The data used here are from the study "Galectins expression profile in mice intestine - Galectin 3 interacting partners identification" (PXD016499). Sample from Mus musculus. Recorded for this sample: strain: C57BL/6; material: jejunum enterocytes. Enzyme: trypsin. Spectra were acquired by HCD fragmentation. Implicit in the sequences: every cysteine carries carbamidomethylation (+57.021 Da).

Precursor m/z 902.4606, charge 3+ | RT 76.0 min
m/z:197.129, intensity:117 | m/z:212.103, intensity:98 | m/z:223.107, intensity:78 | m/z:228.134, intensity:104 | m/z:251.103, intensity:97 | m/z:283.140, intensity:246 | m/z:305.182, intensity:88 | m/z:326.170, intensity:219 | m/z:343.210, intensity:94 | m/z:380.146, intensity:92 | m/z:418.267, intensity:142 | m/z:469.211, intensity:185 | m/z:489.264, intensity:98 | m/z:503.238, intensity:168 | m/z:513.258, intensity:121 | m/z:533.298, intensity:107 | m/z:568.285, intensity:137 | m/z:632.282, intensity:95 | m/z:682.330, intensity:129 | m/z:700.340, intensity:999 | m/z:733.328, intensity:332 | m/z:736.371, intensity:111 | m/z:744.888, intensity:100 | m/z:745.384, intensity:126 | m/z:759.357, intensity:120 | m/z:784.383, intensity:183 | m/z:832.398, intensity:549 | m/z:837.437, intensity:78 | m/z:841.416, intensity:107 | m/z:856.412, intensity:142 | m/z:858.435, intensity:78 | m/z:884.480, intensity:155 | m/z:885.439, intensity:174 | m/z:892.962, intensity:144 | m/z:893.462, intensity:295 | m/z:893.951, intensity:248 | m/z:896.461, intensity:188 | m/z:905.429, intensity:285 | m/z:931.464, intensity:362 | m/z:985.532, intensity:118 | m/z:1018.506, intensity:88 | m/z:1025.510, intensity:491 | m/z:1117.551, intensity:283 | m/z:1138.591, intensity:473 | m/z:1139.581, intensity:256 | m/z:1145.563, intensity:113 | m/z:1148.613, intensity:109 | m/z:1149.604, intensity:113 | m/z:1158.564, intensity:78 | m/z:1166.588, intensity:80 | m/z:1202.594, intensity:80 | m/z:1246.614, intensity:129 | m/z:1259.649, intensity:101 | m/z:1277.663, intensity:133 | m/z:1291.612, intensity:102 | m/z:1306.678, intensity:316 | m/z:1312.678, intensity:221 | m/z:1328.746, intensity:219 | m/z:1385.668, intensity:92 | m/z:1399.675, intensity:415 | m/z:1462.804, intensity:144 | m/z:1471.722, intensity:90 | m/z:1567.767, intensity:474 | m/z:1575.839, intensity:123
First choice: HFVSTQPVELPAPGQWVVTECPAR
Assignment confidence: 90%
Modifications: only the fixed ones | Elemental formula: C122H185N33O35S | Precursor error: +6.2 ppm | Explained intensity: 54% | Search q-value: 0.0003 | Protein's organism: Mus musculus | Observed mass: 2704.360 Da
Identified fragments: 700.340 = b6, 832.398 = y7, 1025.510 = b9, 1567.767 = y14, 1138.591 = b10, 1399.675 = y12, 931.464 = y8, 733.328 = y6, 1306.678 = b12, 1117.551 = y9, 283.140 = int PGQ, 326.170 = int PVE, 896.461 = b8, 784.383 = y14++, 503.238 = y4, 568.285 = int PGQWV, 682.330 = b6-H2O, 513.258 = b9++, 197.129 = int PV, 632.282 = y5, 343.210 = y3, 1202.594 = y22-NH3++